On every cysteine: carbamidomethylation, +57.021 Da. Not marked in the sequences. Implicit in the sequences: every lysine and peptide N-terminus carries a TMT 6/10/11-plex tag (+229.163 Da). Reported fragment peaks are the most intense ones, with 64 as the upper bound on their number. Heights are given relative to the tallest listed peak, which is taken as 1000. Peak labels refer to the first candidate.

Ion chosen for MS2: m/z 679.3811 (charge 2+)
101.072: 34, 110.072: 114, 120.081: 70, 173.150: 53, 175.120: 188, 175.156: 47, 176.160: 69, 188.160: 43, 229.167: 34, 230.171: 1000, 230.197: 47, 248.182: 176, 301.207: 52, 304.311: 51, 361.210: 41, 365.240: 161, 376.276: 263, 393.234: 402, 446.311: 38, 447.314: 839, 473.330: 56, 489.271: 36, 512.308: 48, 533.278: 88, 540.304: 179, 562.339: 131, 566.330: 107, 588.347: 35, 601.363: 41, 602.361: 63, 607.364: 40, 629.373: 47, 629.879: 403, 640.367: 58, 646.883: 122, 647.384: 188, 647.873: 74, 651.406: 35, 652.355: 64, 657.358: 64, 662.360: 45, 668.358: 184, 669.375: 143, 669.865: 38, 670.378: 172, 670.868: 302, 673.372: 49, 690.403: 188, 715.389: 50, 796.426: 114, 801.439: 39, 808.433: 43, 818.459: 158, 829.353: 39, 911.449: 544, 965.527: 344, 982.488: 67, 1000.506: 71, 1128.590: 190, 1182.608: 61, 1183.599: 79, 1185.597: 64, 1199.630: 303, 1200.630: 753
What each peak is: y1 at 376.276; y2 at 447.314; y3 at 562.339; y4 at 690.403; y5 at 818.459; y6 at 965.527; b1 at 393.234; b2 at 540.304; b3 at 668.358; b4 at 796.426; b5 at 911.449; b6 at 982.488; y4-NH3 at 673.372; y5-NH3 at 801.439; a1 at 365.240; a2 at 512.308; a3 at 640.367; prec-H2O^2 at 670.378; prec-NH3^2 at 670.868; Imm-Q at 101.072; Imm-F at 120.081; cleaved tag at 230.171
Sequence: YFQQDAK (99%)
Modified residues: only the fixed ones
Elemental formula: C57[13C]8H98N12[15N]2O17
Calculated monoisotopic mass: 1356.7443 Da
Precursor error: +2.4 ppm
Share of listed intensity explained: 55%
Cleavages seen: 6 of 6
From protein: 1-acylglycerol-3-phosphate O-acyltransferase 7 (Lysophosphatidic acid acyltransferase, eta) (Predicted) (Lpcat4, A6HP43)
Location: 378-384
Organism: Rattus norvegicus
Neutral mass: 1356.748 Da
Stretches of unproven order: none

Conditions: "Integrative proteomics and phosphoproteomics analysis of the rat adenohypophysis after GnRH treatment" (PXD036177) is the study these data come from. Sample species: Rattus norvegicus. The sample: material: adenohypophysis; multiplexed conditions: negative control and GnRH (gonadorelin) treated. Digestion was done with trypsin. Which instrument and fragmentation? Q Exactive HF and HCD.